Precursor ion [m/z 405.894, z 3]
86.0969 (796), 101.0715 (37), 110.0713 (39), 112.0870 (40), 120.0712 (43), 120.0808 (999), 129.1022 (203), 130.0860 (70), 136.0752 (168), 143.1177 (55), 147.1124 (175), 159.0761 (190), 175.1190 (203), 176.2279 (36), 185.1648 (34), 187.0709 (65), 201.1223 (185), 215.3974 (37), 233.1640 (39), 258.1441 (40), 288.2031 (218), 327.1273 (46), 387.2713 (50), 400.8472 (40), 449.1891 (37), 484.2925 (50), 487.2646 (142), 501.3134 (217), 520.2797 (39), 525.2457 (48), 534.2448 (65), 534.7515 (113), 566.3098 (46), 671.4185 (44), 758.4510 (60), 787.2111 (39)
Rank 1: DAGTISGLNVLR [secure, 99%]
Mods: none; Formula: C51H90N16O18; Theoretical neutral mass: 1214.6619 Da; Share of listed intensity explained: 47%; Neutral mass: 1214.660 Da; Order not shown by the fragments: D1-A2, G3-I5, G7-L8
Assigned peaks:
86.0969 796 immonium L/I
101.0715 37 none
110.0713 39 none
112.0870 40 immonium R-NH3
120.0712 43 none
120.0808 999 none
129.1022 203 none
130.0860 70 none
136.0752 168 none
143.1177 55 none
147.1124 175 none
159.0761 190 a2
175.1190 203 y1
176.2279 36 none
185.1648 34 none
187.0709 65 b2
201.1223 185 int. IS
215.3974 37 none
233.1640 39 none
258.1441 40 int. ISG
288.2031 218 y2
327.1273 46 b4-H2O
387.2713 50 y3
400.8472 40 none
449.1891 37 none
484.2925 50 y4-NH3
487.2646 142 none
501.3134 217 y4
520.2797 39 none
525.2457 48 none
534.2448 65 none
534.7515 113 none
566.3098 46 none
671.4185 44 y6
758.4510 60 y7
787.2111 39 none

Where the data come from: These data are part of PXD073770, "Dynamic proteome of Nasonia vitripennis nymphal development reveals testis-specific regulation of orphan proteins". In terms of species, the sample is from Nasonia vitripennis. The protease used was trypsin. The data come from Q Exactive HF.